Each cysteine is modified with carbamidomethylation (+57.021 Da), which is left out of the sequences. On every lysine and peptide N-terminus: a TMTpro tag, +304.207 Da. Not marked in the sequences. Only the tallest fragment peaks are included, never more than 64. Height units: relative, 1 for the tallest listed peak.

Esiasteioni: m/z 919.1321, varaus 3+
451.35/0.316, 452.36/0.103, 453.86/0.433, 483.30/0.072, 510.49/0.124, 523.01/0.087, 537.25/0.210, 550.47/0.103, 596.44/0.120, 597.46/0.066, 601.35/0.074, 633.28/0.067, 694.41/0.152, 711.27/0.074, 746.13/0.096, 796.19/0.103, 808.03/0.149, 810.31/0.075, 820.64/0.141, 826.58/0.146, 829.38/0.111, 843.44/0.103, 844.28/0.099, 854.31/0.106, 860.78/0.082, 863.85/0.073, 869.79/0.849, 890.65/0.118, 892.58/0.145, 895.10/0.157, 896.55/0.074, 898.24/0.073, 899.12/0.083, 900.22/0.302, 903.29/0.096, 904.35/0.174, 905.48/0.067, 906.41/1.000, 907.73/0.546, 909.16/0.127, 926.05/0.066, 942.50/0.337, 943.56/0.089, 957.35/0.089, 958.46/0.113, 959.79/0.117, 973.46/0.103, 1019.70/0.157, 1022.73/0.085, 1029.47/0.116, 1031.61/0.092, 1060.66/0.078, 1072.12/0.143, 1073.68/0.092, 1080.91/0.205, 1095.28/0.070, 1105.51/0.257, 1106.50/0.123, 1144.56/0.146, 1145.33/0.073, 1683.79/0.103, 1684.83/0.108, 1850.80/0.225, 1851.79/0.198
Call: FS(ph)PLLYCQSQELPNGSVK - very likely
Modifications: phosphorylation on S2
Chemical formula: C108[13C]14H194N25[15N]4O38PS
Matched intensity: 39%
Cleavages seen: 9 of 17
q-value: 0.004
Neutral mass: 2754.374 Da
Order not fixed by the main ion series: F1-L4, Q8-E11, P13-N14, G15-S16
Peak assignments: 451.35 y1, 452.36 y1 13C, 550.47 y2, 601.35 b2-H2O, 633.28 b7++, 694.41 y4, 746.13 y11++, 820.64 b11-H3PO4++, 829.38 b4, 869.79 b11++, 907.73 y13++, 942.50 b5, 943.56 b5 13C, 1022.73 b14-H2O++, 1031.61 b14++, 1105.51 b6, 1106.50 b6 13C, 1850.80 b12, 1851.79 b12 13C

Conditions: Sample from Mus musculus. The study asks which genetic factors drive protein phosphorylation across genetically diverse mice. Heart, kidney and liver from one male and one female mouse of each of 58 Collaborative Cross strains were profiled for proteins, phosphopeptides and transcripts. Phosphorylation QTL were mapped and mediation analysis identified kinases and other regulators. Each run is a TMT multiplex of many mice. Proteins were digested with trypsin. These are CID spectra. MS2 resolution: low (0.5 m/z tolerance).